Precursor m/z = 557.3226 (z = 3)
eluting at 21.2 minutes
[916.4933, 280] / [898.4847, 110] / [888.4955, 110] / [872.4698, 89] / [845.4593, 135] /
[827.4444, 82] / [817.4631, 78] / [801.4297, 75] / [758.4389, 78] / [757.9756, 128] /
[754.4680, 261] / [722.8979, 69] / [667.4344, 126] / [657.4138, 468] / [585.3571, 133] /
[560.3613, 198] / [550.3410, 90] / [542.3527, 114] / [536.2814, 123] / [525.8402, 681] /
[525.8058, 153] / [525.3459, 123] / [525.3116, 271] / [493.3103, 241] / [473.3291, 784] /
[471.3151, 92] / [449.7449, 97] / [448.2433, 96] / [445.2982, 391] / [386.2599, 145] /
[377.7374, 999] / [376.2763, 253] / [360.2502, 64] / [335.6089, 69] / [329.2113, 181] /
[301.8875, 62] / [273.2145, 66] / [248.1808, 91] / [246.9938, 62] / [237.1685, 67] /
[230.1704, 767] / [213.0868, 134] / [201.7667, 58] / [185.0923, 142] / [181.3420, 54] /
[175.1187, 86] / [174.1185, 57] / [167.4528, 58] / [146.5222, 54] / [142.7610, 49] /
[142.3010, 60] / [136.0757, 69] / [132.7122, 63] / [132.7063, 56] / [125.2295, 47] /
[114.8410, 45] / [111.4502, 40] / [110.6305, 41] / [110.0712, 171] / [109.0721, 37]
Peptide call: SK(tmt)PDTSAPPSPK(tmt) - high, 99%
Chemical formula: C68[13C]8H126N16[15N]2O23; Monoisotopic mass: 1668.9452 Da; Cleavages seen: 8 of 11; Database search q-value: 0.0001; Protein match: Calnexin (CANX, A0ABI7ZKC6); Species: Felis catus; Order taken from the database: S1-K2, D4-S6
Fragment annotation: 185.0923 internal PS, 213.0868 internal PD, 230.1704 intact tag, 237.1685 y2(2+), 329.2113 y4(2+), 376.2763 y1, 377.7374 y5(2+), 445.2982 b2, 449.7449 b7-H2O(2+), 473.3291 y2, 542.3527 b3, 560.3613 y3, 657.4138 y4, 754.4680 y5, 817.4631 a6, 827.4444 b6-H2O, 845.4593 b6, 888.4955 a7, 898.4847 b7-H2O, 916.4933 b7

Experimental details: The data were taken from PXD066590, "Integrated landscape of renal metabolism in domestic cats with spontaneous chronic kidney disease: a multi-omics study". The analysed material came from Felis catus. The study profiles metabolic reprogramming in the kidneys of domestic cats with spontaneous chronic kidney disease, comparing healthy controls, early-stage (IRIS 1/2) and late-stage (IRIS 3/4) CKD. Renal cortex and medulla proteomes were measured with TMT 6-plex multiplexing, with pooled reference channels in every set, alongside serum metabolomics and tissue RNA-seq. Conditions of this sample: material: kidney medulla. The sample was digested using trypsin. MS used: Orbitrap Fusion Lumos.